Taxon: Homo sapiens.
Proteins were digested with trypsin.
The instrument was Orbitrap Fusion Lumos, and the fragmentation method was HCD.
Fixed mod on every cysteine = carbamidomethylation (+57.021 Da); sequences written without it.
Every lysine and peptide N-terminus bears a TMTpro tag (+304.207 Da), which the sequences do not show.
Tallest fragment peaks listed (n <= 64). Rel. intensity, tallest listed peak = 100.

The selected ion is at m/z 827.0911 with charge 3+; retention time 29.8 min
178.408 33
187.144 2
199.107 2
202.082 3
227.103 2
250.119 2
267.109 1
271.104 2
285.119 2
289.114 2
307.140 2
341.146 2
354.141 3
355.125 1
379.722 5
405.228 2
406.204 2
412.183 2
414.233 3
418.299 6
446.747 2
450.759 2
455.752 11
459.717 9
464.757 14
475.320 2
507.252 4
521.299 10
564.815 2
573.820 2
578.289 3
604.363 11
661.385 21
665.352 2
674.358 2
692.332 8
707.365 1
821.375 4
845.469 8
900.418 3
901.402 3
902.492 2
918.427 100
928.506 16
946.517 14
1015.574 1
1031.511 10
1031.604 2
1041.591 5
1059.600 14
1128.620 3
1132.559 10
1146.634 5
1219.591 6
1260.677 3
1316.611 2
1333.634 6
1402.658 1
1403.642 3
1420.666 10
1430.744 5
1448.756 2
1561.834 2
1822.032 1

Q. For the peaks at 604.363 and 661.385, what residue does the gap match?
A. The spacing comes out at 57.022. That corresponds to glycine (G), residue mass 57.021.

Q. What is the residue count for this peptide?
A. 22 residues.

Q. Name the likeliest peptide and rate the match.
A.
  IGEGPSTISNSTIPENATSSGR (prob. 99%)

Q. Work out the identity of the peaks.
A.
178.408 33 ?
187.144 2 ?
199.107 2 internal PE-CO
202.082 3 internal SN
227.103 2 internal PE
250.119 2 ?
267.109 1 ?
271.104 2 internal SNS-H2O
285.119 2 ?
289.114 2 internal SNS
307.140 2 ?
341.146 2 internal PEN
354.141 3 ?
355.125 1 ?
379.722 5 ?
405.228 2 ?
406.204 2 y4
412.183 2 internal PENA
414.233 3 ?
418.299 6 b1
446.747 2 ?
450.759 2 ?
455.752 11 ?
459.717 9 y9++
464.757 14 ?
475.320 2 b2
507.252 4 y5
521.299 10 ?
564.815 2 ?
573.820 2 ?
578.289 3 y6
604.363 11 b3
661.385 21 b4
665.352 2 ?
674.358 2 ?
692.332 8 y7
707.365 1 ?
821.375 4 y8
845.469 8 b6
900.418 3 y9-H2O
901.402 3 y9-NH3
902.492 2 ?
918.427 100 y9
928.506 16 b7-H2O
946.517 14 b7
1015.574 1 ?
1031.511 10 y10
1031.604 2 a8
1041.591 5 b8-H2O
1059.600 14 b8
1128.620 3 b9-H2O
1132.559 10 y11
1146.634 5 b9
1219.591 6 y12
1260.677 3 b10
1316.611 2 y13-NH3
1333.634 6 y13
1402.658 1 y14-H2O
1403.642 3 y14-NH3
1420.666 10 y14
1430.744 5 b12-H2O
1448.756 2 b12
1561.834 2 b13
1822.032 1 ?

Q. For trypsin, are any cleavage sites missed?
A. No missed cleavages.

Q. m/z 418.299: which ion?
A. m/z 418.299 is assigned as b1, that is, the first residue (I), charge 1+.

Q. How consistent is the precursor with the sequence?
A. Using the theoretical m/z of 827.0914, one obtains an error of -0.3 ppm.

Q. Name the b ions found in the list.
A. b1, b2, b3, b4, b6, b7, b8, b9, b10, b12 and b13.